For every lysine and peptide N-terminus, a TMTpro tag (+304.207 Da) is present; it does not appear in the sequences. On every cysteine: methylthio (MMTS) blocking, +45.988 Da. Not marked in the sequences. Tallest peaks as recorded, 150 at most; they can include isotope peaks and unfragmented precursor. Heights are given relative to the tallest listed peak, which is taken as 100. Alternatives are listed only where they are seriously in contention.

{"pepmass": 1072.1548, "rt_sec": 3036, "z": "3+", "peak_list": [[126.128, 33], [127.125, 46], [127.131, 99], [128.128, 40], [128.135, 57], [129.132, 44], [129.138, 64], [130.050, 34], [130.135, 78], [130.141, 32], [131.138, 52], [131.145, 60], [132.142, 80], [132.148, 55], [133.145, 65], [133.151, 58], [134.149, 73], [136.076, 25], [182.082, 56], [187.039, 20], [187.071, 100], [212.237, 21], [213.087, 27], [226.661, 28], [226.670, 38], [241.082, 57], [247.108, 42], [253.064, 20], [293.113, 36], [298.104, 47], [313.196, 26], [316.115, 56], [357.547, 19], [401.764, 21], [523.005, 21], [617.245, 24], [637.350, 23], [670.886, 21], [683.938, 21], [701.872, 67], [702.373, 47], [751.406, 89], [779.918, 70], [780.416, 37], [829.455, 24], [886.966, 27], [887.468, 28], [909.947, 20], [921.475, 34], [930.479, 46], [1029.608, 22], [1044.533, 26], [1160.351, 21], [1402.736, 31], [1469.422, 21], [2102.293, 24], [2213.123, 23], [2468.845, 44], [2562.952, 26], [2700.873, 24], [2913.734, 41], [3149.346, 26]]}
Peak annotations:
* 182.082 = y1
* 637.350 = b5++
* 1402.736 = b6
* 701.872 = b6++
* 751.406 = b7++
* 779.918 = b8++
* 829.455 = b9++
* 886.966 = b10++
* 930.479 = b11++
* 1044.533 = b13++
* 293.113 = y2-H2O
* 921.475 = b11-H2O++
* 298.104 = int(EGE-H2O)
* 316.115 = int(EGE)
* 136.076 = imm Y
* 126.128 = reporter
* 127.125 = reporter
* 127.131 = reporter
* 128.128 = reporter
* 128.135 = reporter
* 129.132 = reporter
* 129.138 = reporter
* 130.135 = reporter
* 130.141 = reporter
* 131.138 = reporter
* 131.145 = reporter
* 132.142 = reporter
* 132.148 = reporter
* 133.145 = reporter
* 133.151 = reporter
* 134.149 = reporter
* 702.373 = b6++ M+1
* 780.416 = b8++ M+1
* 887.468 = b10++ M+1
Top hit: EKDYEEVGVDSVEGEGEEEGEEY [fairly high]
Modifications: only the fixed ones
Chemical formula: C124[13C]14H206N26[15N]4O57
Calculated mass: 3213.4494 Da
Bond coverage: 9 of 22
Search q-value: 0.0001
Order taken from the database: E1-E5, V12-E13, G14-E22

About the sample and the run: The sample originates from Homo sapiens. The sample: strain: LNCaP; material: nuclear lysate. The peptides result from digestion with trypsin. Fragmentation by HCD; spectra measured on Orbitrap Exploris 480.